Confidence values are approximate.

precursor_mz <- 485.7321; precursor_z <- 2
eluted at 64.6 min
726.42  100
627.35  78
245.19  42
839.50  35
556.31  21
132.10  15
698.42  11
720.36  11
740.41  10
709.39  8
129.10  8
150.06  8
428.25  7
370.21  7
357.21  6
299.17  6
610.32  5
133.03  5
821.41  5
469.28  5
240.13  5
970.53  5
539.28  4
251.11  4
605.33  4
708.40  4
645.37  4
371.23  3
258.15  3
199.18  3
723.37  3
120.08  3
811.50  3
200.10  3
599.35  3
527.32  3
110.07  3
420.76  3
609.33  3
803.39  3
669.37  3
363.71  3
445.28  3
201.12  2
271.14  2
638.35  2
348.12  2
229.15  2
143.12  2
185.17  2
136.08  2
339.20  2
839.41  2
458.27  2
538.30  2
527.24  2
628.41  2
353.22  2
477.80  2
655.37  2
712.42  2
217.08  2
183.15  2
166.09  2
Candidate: KEISFDTM
P(correct): 0.90
Modifications: none | Monoisotopic mass: 969.4477 Da | Precursor error: +2.0 ppm | Intensity explained: 11% | Bond coverage: 6 of 7 | Source protein: Eukaryotic translation initiation factor 3 subunit M (EIF3M, Q7L2H7) | Measured neutral mass: 969.450 Da | Residues whose order the peaks leave open: K1-E2
Fragment matches:
Imm-F 120.08
y1 150.06
b2-H2O 240.13
y2 251.11
b2 258.15
y3-H2O 348.12
b3-H2O 353.22
b3 371.23
b4 458.27
b5 605.33
b6 720.36
b7-H2O 803.39
b7 821.41

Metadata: The biological material was derived from Homo sapiens. Conditions of this sample: material: primary tumor tissue (large intestine); clinical group: colorectal adenocarcinoma; extract: HLA class I peptides (W6/32 immunoprecipitation). Digestion protocol: none (no protease). The mass spectrometer was Orbitrap Ascend.